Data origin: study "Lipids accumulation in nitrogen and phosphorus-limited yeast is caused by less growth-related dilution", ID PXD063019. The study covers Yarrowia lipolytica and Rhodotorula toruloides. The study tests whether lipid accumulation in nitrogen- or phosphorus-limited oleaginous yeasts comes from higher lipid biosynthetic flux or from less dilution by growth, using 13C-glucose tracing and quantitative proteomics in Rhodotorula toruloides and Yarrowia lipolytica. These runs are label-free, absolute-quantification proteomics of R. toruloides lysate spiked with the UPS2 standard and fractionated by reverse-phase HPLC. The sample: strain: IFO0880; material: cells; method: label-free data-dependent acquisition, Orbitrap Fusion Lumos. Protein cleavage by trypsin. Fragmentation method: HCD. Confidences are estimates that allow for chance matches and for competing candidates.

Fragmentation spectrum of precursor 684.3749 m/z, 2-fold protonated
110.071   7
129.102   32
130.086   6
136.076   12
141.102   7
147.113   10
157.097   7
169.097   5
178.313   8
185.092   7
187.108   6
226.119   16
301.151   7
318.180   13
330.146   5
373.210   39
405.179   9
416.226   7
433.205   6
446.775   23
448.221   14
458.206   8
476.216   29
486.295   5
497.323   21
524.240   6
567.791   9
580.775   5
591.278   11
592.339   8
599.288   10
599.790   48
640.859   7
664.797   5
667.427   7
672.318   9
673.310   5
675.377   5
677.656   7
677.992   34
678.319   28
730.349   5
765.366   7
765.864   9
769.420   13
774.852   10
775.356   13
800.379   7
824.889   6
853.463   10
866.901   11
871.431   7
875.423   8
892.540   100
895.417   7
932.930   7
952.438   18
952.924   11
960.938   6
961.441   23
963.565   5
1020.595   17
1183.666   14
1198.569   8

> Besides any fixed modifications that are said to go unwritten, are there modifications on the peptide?
No modification to report.

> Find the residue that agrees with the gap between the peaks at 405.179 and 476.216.
Here the gap is 71.037, a match for alanine (A) with its residue mass of 71.037.

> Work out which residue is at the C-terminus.
Lysine, K.

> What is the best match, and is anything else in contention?
SPYGAPQAVPRPK
Probability correct: 99%

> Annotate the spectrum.
y1-H2O (129.10) | y1-NH3 (130.09) | Imm-Y (136.08) | y1 (147.11) | a2 (157.10) | b2 (185.09) | int(GAP) (226.12) | b3-H2O (330.15) | b4 (405.18) | y8++ (446.78) | a5 (448.22) | b5-H2O (458.21) | b5 (476.22) | y4 (497.32) | y11++ (592.34) | y12++ (640.86) | y6 (667.43) | p-H2O++ (675.38) | b9 (871.43) | y8 (892.54) | y9 (963.57) | y10 (1020.60) | y11 (1183.67)

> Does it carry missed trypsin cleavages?
Missed sites: 0.